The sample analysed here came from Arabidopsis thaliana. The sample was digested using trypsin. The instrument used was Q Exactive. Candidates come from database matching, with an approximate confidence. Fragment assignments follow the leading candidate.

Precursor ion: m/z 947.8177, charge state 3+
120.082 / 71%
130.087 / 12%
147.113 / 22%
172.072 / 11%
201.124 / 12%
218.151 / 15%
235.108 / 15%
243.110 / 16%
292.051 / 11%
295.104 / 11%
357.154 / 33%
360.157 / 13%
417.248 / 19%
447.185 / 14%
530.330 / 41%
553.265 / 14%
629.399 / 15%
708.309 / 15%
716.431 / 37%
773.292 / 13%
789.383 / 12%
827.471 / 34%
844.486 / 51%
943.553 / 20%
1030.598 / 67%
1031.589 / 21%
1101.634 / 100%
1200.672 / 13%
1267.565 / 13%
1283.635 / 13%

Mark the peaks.
F immonium = 120.082 | y1-NH3 = 130.087 | y1 = 147.113 | b2 = 172.072 | y2-NH3 = 201.124 | y2 = 218.151 | int SF = 235.108 | b3 = 243.110 | b4 = 357.154 | y4 = 417.248 | y5 = 530.330 | b6 = 553.265 | y6 = 629.399 | y7 = 716.431 | y8-NH3 = 827.471 | y8 = 844.486 | y9 = 943.553 | y10 = 1030.598 | y11 = 1101.634 | y12 = 1200.672

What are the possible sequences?
GNANPVC(cam)FGFISFETVASVQSVLQAAK 99%